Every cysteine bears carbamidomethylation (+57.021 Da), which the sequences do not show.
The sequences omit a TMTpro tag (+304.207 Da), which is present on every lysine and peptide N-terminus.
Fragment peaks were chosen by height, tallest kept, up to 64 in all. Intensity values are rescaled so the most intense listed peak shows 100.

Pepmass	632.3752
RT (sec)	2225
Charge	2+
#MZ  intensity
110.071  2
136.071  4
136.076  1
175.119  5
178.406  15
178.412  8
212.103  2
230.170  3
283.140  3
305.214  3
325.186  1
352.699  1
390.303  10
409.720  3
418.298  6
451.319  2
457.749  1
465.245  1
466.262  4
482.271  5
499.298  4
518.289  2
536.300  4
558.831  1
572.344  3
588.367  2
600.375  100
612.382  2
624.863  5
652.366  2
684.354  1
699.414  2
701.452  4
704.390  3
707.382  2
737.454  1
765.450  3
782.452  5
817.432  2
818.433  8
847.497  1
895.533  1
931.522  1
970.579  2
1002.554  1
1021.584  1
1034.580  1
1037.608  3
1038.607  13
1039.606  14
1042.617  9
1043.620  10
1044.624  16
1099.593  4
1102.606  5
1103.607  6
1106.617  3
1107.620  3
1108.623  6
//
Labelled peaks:
- y1 +R, 175.119
- y4 +PNL, 499.298
- y5 +I, 612.382
- y6 +S, 699.414
- b1 +I, 418.298
- b3 +M[+15.9949]S, 652.366
- b4 +I, 765.450
- y4-NH3, 482.271
- y7-CH4SO, 782.452
- b3-CH4SO, 588.367
- b4-CH4SO, 701.452
- a1, 390.303
- a4, 737.454
- p-CH4SO++, 600.375
- tag ion, 305.214
Putative peptide: IM[+15.9949]SIPNLR
How sure: 0.90
Alternative assignments: none
Modified residues: oxidation on M2 | Formula: C49[13C]7H99N13[15N]2O15S | Calculated monoisotopic mass: 1262.7341 Da | Precursor mass error: +1.4 ppm | Share of listed intensity explained: 46% | Cleavages seen: 5 of 7 | From protein: Dynactin subunit 4 (DCTN4, Q9UJW0) | Species: Homo sapiens | Observed mass: 1262.736 Da

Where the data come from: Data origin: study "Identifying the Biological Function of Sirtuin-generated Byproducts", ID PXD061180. Source species: Homo sapiens. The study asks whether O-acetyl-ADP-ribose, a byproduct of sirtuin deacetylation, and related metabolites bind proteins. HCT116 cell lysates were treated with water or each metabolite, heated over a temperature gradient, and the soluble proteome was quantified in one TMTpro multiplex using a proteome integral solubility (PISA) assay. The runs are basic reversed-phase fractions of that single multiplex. Sample details: strain: HCT116; material: cell lysate; extract: soluble fraction after 48-58 °C heat gradient; multiplexed treatments: water control, O-acetyl-ADP-ribose, ADP-ribose, nicotinamide, NAD, AMP (1 mM each). Peptides were produced with trypsin as the protease. Fragmentation by HCD; spectra measured on Orbitrap Fusion Lumos.